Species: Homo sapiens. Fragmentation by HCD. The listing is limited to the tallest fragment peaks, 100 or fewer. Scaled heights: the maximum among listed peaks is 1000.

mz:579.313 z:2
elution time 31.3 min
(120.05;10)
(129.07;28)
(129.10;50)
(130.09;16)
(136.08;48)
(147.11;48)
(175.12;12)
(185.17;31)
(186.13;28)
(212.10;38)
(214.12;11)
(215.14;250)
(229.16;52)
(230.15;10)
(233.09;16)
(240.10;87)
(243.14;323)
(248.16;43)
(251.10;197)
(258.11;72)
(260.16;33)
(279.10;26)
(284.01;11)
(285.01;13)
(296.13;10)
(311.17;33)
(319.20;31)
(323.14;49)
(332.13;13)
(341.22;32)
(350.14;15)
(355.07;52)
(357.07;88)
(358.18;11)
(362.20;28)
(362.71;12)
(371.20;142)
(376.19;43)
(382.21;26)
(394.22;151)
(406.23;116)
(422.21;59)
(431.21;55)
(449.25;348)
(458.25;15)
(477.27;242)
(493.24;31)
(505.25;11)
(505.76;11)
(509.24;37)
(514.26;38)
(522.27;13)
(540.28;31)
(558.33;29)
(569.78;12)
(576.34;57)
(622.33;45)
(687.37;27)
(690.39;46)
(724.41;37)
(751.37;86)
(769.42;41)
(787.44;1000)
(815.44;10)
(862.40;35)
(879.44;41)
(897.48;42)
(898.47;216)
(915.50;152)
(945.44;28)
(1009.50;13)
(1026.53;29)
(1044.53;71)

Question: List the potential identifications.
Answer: {"IEQPNVASATK": 0.99}

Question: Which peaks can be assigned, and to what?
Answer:
m/z 129.10: y1-H2O
m/z 130.09: y1-NH3
m/z 147.11: y1
m/z 186.13: int(NV-CO)
m/z 212.10: int(PN)
m/z 214.12: int(NV)
m/z 215.14: a2
m/z 230.15: y2-H2O
m/z 240.10: int(EQ-H2O)
m/z 243.14: b2
m/z 248.16: y2
m/z 258.11: int(EQ)
m/z 311.17: int(PNV)
m/z 319.20: y3
m/z 371.20: b3
m/z 382.21: int(PNVA)
m/z 406.23: y4
m/z 449.25: y9-H2O++
m/z 458.25: y9++
m/z 477.27: y5
m/z 514.26: y10-NH3++
m/z 540.28: int(PNVASA)
m/z 558.33: y6-H2O
m/z 576.34: y6
m/z 690.39: y7
m/z 769.42: y8-H2O
m/z 787.44: y8
m/z 897.48: y9-H2O
m/z 898.47: y9-NH3
m/z 915.50: y9
m/z 1026.53: y10-H2O
m/z 1044.53: y10

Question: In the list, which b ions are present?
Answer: b2 and b3.

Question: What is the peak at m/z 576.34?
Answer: At m/z 576.34 the ion is y6, which denotes the last 6 residues (VASATK), charge 1+.

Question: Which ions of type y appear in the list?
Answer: y1, y2, y3, y4, y5, y6, y7, y8, y9 and y10.